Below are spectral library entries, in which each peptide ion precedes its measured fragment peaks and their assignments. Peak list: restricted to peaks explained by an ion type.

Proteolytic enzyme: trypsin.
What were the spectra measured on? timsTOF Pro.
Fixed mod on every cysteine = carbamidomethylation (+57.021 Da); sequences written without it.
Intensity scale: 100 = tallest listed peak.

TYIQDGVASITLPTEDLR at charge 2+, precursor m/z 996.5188
[288.202,3.83][y2] [378.199,2.33][b3]
[506.262,2.46][b4] [621.290,6.58][b5]
[633.320,3.32][y5] [660.297,2.78][b6-H2O]
[678.309,10.66][b6] [712.363,3.19][y6-H2O]
[713.342,3.23][y6-NH3] [730.372,89.31][y6]
[749.379,12.61][a7] [759.365,9.83][b7-H2O]
[777.377,34.77][b7] [798.912,4.28][y15-H2O++]
[830.398,4.21][b8-H2O] [843.457,26.12][y7]
[848.426,14.90][b8] [855.455,3.83][y16-H2O++]
[917.429,5.68][b9-H2O] [944.499,45.87][y8]
[987.510,8.07][precursor-H2O++] [1030.512,8.07][b10-H2O]
[1031.515,10.60][b10-NH3] [1048.523,3.54][b10]
[1057.589,5.78][y9] [1144.619,22.86][y10]
[1215.659,41.16][y11] [1244.650,5.24][b12-H2O]
[1262.658,3.26][b12] [1263.668,4.85][b12 isotope]
[1371.740,2.62][y13] [1486.777,5.01][y14]
[1614.828,29.27][y15] [1727.919,15.45][y16]
[1992.017,100.00][precursor]
Chance of being right: 99%

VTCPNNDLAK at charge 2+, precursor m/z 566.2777
[258.090,4.74][internal CP] [343.141,4.74][b3-H2O]
[428.248,3.18][y4-H2O] [441.173,18.53][internal PNND]
[446.265,8.42][y4] [457.204,4.74][internal NNDL]
[457.700,4.68][y8-NH3++] [466.219,3.93][y8++]
[560.301,6.86][y5] [657.325,4.62][y6-NH3]
[669.263,8.11][b6-NH3] [674.343,13.54][y6]
[686.298,10.67][b6] [771.397,100.00][y7]
[914.417,3.31][b8] [931.436,11.17][y8]
Chance of being right: 99%

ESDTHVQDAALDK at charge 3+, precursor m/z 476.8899
[262.136,31.25][y2] [375.219,48.36][y3]
[441.169,76.66][internal SDTH] [446.261,25.00][y4]
[480.215,72.02][internal HVQD] [517.293,17.76][y5]
[552.202,80.62][b5-H2O] [598.274,30.27][y11-NH3++]
[632.317,17.10][y6] [650.311,17.76][y12++]
[651.273,100.00][b6-H2O] [669.296,23.35][b6]
[743.351,21.39][y7-NH3] [760.382,44.07][y7]
[859.442,25.66][y8] [894.355,43.09][b8-H2O]
[996.506,32.23][y9]
Chance of being right: 99%